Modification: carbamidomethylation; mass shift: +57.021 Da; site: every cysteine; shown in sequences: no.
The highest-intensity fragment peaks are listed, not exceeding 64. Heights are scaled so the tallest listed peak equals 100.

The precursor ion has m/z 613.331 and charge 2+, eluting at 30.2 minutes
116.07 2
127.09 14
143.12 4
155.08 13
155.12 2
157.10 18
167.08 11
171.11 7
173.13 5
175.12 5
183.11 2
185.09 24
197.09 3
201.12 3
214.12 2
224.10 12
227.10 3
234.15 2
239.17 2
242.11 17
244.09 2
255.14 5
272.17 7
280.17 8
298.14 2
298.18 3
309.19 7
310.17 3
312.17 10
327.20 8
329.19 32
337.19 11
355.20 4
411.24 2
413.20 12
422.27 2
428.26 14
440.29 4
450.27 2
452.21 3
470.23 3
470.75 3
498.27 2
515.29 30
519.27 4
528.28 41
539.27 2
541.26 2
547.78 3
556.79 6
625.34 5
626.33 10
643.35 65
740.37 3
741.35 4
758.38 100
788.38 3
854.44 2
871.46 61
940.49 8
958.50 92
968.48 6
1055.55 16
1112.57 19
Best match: LGPSLDQSVGPR 99%
Elemental formula: C52H88N16O18
Identified fragments:
  127.09 internal GP-CO
  143.12 a2
  155.08 internal GP
  157.10 internal VG
  167.08 internal PS-H2O
  171.11 b2
  173.13 internal SL-CO
  175.12 y1
  183.11 internal SL-H2O
  185.09 internal PS
  201.12 internal SL
  224.10 internal GPS-H2O
  242.11 internal GPS
  244.09 internal DQ
  255.14 y2-NH3
  272.17 y2
  280.17 internal PSL-H2O
  298.18 internal PSL
  312.17 y3-NH3
  327.20 a4
  329.19 y3
  337.19 b4-H2O
  355.20 b4
  411.24 y4-NH3
  413.20 internal PSLD
  428.26 y4
  450.27 b5-H2O
  470.75 y9-H2O++
  498.27 y5-NH3
  515.29 y5
  519.27 y10-H2O++
  528.28 y10++
  541.26 internal PSLDQ
  547.78 y11-H2O++
  556.79 y11++
  625.34 y6-H2O
  626.33 y6-NH3
  643.35 y6
  740.37 y7-H2O
  741.35 y7-NH3
  758.38 y7
  854.44 y8-NH3
  871.46 y8
  940.49 y9-H2O
  958.50 y9
  1055.55 y10
  1112.57 y11

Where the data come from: Fragmentation mode: HCD. Source: synthetic peptides.